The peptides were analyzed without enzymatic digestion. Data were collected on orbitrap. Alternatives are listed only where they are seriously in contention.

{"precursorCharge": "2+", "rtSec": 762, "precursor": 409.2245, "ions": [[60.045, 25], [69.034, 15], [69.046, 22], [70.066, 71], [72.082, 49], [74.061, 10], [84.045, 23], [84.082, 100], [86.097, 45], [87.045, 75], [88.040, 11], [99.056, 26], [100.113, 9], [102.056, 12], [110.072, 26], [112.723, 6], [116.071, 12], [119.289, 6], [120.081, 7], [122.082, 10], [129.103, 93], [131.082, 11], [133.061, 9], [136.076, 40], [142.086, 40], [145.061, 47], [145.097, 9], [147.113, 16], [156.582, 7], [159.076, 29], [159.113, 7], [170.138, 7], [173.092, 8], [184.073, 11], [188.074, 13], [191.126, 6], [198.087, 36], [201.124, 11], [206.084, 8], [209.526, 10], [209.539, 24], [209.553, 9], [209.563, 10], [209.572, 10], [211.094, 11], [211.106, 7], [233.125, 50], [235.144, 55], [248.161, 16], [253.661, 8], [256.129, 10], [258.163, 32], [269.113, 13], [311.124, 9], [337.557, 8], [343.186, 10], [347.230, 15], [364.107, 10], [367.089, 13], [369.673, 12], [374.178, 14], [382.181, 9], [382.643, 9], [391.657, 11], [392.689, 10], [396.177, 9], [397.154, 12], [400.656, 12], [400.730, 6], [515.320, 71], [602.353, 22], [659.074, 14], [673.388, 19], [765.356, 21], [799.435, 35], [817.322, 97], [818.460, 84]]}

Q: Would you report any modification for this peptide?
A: None to report.

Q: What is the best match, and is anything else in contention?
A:
- GSASPAVTK [very high]

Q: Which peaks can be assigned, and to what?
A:
- immonium S, 60.045
- immonium P, 70.066
- immonium V, 72.082
- immonium T, 74.061
- immonium K-NH3, 84.082
- y1-H2O, 129.103
- b2, 145.061
- y1, 147.113
- b3-H2O, 198.087
- y4-NH3 2+, 201.124
- y2, 248.161
- internal-ASP, 256.129
- y5 2+, 258.163
- y3, 347.230
- y5, 515.320
- y6, 602.353
- y7, 673.388

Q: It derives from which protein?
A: Intermembrane lipid transfer protein VPS13A (VPS13A, Q96RL7), residues 1345 to 1353.

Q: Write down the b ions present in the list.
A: b2.

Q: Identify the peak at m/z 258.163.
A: Ion y5 2+ is the peak at m/z 258.163: the last 5 residues (PAVTK), charge 2+.